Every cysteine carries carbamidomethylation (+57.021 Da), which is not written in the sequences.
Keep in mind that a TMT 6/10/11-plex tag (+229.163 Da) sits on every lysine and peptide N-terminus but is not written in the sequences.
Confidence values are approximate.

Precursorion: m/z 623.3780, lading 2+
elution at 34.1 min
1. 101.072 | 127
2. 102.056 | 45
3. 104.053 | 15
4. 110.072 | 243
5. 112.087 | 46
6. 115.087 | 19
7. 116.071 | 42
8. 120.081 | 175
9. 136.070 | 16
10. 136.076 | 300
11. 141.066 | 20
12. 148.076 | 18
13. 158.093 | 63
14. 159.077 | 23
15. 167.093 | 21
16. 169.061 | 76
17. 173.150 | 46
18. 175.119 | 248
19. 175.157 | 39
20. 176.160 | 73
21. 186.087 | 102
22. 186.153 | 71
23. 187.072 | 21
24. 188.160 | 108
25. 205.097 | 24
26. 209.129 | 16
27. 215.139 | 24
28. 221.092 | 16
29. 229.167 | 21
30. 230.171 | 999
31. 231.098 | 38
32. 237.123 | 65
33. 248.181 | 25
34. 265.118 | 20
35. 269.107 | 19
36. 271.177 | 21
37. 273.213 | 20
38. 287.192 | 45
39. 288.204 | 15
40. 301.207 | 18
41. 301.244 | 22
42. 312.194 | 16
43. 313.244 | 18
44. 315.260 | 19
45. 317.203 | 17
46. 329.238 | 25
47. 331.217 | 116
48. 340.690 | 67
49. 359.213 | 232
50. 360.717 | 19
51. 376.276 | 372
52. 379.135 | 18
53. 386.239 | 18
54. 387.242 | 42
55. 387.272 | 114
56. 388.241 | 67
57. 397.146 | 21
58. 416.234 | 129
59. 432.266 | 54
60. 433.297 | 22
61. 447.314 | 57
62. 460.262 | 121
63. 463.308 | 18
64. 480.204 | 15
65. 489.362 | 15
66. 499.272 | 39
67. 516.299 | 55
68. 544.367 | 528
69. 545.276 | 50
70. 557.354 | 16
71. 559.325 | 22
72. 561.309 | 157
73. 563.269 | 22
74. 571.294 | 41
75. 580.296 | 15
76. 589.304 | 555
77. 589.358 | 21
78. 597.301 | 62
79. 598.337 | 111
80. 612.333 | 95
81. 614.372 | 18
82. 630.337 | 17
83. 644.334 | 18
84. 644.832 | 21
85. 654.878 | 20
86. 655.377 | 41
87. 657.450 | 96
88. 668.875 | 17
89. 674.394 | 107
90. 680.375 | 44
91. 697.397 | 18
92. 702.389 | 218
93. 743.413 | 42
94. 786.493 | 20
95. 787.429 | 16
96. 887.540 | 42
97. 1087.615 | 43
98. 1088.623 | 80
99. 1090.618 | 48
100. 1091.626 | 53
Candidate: ETELPAK, near certain
Formula: C50[13C]8H98N10[15N]2O17 | Mass error: +2.6 ppm | Intensity explained: 49% | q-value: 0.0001 | Source protein: Plectin (Plec, Q9QXS1) | Precursor neutral mass: 1244.741 Da
Annotated peaks:
m/z 102.06: Imm-E
m/z 230.17: whole tag
m/z 331.22: a1
m/z 359.21: b1
m/z 376.28: y1
m/z 432.27: a2
m/z 447.31: y2
m/z 460.26: b2
m/z 544.37: y3
m/z 561.31: a3
m/z 571.29: b3-H2O
m/z 589.30: b3
m/z 614.37: p-H2O^2
m/z 657.45: y4
m/z 674.39: a4
m/z 702.39: b4
m/z 786.49: y5
m/z 887.54: y6

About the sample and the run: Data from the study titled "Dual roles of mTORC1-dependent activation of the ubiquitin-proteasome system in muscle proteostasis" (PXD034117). Sampled organism(s): Mus musculus. Experimental condition: material: skeletal muscle. Digest: trypsin. Spectrometer: Q Exactive HF.